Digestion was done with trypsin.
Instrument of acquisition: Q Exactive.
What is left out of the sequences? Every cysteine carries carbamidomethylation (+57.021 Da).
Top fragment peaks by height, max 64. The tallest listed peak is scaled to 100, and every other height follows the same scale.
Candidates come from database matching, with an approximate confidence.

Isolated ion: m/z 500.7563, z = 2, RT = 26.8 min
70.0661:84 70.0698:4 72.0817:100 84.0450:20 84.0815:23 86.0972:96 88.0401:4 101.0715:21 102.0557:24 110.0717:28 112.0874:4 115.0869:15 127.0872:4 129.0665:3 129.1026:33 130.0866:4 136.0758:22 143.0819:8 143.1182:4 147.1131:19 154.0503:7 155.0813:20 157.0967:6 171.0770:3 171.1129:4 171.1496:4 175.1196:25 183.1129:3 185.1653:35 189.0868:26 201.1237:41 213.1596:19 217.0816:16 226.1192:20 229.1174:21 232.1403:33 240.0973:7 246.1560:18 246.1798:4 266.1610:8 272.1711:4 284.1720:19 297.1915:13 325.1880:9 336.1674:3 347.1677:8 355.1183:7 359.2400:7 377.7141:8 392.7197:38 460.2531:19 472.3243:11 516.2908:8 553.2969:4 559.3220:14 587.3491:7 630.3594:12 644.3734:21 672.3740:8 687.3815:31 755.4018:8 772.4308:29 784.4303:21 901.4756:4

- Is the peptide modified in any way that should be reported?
  No, nothing to report.

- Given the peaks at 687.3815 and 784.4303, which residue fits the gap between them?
  Measured gap 97.0488 versus residue mass 97.0528: a match to proline (P).

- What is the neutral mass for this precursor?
  It comes to 999.498 Da, via (m/z − 1.00728) × 2.

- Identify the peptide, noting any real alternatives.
  SEPGAVLDGR - 0.99

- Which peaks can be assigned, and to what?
  70.07: immonium P, 72.08: immonium V, 84.05: immonium E-H2O, 86.10: immonium L/I, 88.04: immonium D, 101.07: internal-GA-CO, 102.06: immonium E, 112.09: immonium R-NH3, 127.09: internal-PG-CO, 129.07: internal-GA, 143.12: internal-AV-CO, 155.08: internal-PG, 171.11: internal-AV, 175.12: y1, 185.17: internal-VL-CO, 189.09: a2, 201.12: internal-LD-CO, 213.16: internal-VL, 217.08: b2, 226.12: internal-PGA, 229.12: internal-LD, 232.14: y2, 325.19: internal-PGAV, 347.17: y3, 392.72: y8²⁺, 460.25: y4, 553.30: internal-PGAVLD, 559.32: y5, 630.36: y6, 687.38: y7, 784.43: y8

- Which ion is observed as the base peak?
  That's immonium V at m/z 72.0817, in other words the immonium ion of valine.